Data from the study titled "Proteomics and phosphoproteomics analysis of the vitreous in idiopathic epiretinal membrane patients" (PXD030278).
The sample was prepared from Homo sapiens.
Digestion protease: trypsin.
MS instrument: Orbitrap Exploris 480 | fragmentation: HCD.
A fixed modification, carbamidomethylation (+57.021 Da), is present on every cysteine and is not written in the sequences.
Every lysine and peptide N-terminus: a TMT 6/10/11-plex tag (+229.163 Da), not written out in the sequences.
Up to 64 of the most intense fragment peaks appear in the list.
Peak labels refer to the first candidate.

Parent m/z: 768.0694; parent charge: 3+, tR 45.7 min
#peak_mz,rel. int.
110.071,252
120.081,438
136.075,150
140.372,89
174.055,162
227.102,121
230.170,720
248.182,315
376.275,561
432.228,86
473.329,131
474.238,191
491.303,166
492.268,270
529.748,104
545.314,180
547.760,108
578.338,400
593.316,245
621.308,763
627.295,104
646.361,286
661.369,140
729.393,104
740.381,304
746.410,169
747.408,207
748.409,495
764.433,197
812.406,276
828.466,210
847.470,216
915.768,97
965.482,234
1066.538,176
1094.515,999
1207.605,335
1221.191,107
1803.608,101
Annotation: y1 376.275, y2 491.303, y3 578.338, y5 812.406, b2 432.228, b3 545.314, b4 646.361, b5 747.408, b6 965.482, b7 1094.515, b8 1207.605, y4-CH4SO 661.369, y5-CH4SO 748.409, y6-CH4SO 847.470, b5-H2O 729.393, intact tag 230.170
Interpretation: DSITTW[Dioxidation]EILAVSM[Oxidation]SDK [90%]
Calculated mass: 2301.1816 Da; Error: +2.1 ppm; Share of listed intensity explained: 53%; From protein: Complement C3 (C3, P01024); Location: 797-812; Protein's organism: Homo sapiens